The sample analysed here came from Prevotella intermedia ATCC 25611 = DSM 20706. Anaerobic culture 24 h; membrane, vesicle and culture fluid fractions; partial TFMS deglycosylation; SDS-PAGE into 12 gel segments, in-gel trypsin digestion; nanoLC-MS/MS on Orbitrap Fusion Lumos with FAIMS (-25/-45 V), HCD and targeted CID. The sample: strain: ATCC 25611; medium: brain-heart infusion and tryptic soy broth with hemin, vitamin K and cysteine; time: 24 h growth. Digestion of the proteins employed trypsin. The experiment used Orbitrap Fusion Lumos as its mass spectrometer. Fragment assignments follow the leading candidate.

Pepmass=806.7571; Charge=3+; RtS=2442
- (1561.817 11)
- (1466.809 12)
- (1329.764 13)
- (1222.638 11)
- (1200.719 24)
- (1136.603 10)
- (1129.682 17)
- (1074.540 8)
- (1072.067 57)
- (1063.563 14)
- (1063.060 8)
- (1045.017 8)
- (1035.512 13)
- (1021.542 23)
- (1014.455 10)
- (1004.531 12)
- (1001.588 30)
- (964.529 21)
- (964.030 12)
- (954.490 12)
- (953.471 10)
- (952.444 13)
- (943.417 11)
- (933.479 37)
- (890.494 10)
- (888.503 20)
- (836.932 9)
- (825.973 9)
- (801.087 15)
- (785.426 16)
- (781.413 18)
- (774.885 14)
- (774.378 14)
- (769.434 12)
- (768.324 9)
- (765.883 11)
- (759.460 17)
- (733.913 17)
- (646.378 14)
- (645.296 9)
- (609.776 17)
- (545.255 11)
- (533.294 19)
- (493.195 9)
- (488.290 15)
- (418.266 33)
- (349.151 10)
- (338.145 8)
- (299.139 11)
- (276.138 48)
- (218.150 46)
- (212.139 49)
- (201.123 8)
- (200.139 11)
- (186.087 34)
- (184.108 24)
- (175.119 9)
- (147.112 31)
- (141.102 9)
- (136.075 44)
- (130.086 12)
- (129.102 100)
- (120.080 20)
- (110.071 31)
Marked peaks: 147.112 y1, 218.150 y2, 418.266 y4, 533.294 y5, 646.378 y6, 759.460 y7, 888.503 y8, 1001.588 y9, 1129.682 y10, 1200.719 y11, 1329.764 y12, 1466.809 y13, 733.913 y13 2+, 769.434 y14 2+, 825.973 y15 2+, 890.494 y16 2+, 964.030 y17 2+, 1021.542 y18 2+, 1072.067 y19 2+, 276.138 b2, 768.324 b6, 952.444 b8, 545.255 b9 2+, 609.776 b10 2+, 645.296 b11 2+, 765.883 b13 2+, 129.102 y1-H2O, 130.086 y1-NH3, 200.139 y2-H2O, 201.123 y2-NH3, 1063.060 y19-H2O 2+, 1063.563 y19-NH3 2+, 212.139 b2-CH4SO, 1035.512 b18-H2O 2+, 785.426 precursor-CH4SO 3+, 801.087 precursor-NH3 3+, 338.145 internal AHE, 493.195 internal TDFE, 110.071 imm H, 120.080 imm F, 964.529 y17 2+ isotope
Best hit: M[Oxidation]KTDFEIAHEAKLELIDSIAK (confident, 99%)
Modifications: oxidation on M1 | Elemental formula: C107H176N26O35S | Precursor mass error: -0.7 ppm | Explained intensity: 71% | Cleavages seen: 18 of 20 | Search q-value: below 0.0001 | Precursor neutral mass: 2417.249 Da | Residues the ladder does not order: M1-K2, S18-I19